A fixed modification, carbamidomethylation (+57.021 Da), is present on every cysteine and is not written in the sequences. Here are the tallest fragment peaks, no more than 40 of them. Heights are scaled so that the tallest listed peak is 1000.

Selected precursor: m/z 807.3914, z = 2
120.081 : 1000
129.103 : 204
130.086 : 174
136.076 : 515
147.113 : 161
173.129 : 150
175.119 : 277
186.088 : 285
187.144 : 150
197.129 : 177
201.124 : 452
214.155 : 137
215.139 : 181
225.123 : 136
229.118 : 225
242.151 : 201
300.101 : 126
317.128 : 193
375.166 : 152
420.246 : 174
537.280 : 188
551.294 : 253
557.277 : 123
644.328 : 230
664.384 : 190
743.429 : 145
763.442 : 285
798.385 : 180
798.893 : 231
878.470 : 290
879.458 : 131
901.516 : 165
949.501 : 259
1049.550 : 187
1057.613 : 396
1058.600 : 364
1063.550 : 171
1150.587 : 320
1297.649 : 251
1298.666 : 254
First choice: QGMFSNADVLFQTR 99%
PTMs: none; Formula: C70H108N20O22S; Explained intensity: 45%; Backbone bonds with an ion: 10 of 13; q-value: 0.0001; Neutral mass: 1612.768 Da
Interpreted peaks: 120.081 -> imm. F, 175.119 -> y1, 186.088 -> b2, 300.101 -> b3-NH3, 317.128 -> b3, 551.294 -> y4, 664.384 -> y5, 763.442 -> y6, 798.385 -> precursor-H2O++, 798.893 -> precursor-NH3++, 878.470 -> y7, 949.501 -> y8, 1063.550 -> y9, 1150.587 -> y10, 1297.649 -> y11

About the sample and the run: Cleaved with trypsin. Fragmentation technique: HCD.